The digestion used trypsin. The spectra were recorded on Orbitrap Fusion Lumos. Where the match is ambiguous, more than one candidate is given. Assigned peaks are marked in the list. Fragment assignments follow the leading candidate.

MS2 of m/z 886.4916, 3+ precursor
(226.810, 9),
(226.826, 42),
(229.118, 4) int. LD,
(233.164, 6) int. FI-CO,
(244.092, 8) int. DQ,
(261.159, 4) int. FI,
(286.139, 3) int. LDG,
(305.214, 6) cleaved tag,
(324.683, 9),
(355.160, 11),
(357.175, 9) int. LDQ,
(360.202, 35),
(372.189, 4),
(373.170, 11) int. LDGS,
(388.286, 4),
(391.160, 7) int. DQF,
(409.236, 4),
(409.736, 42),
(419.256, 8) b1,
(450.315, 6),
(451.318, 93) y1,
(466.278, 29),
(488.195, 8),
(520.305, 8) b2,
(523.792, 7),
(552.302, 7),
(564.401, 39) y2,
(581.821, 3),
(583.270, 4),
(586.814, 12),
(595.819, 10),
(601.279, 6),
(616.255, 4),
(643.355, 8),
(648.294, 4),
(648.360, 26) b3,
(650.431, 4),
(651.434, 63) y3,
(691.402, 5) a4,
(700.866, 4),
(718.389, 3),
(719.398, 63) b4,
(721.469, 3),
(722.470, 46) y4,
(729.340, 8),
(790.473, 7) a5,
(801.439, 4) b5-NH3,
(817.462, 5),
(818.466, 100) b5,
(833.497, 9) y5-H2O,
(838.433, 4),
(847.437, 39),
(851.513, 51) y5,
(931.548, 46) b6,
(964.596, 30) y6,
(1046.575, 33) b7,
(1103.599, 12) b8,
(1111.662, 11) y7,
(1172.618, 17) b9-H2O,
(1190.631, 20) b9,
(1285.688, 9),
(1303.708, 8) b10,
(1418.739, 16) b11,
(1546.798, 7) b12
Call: [+304.2071]-NTQAVLDGSLDQFIEASLK[+304.2071] (confidence 0.99)
Mods: a TMTpro tag on the N-terminus and a TMTpro tag on K19; Chemical formula: C105[13C]14H195N25[15N]4O38; Calculated monoisotopic mass: 2656.4569 Da; Precursor error: -1.5 ppm; Share of listed intensity explained: 69%; Neutral mass: 2656.453 Da; Order not shown by the fragments: none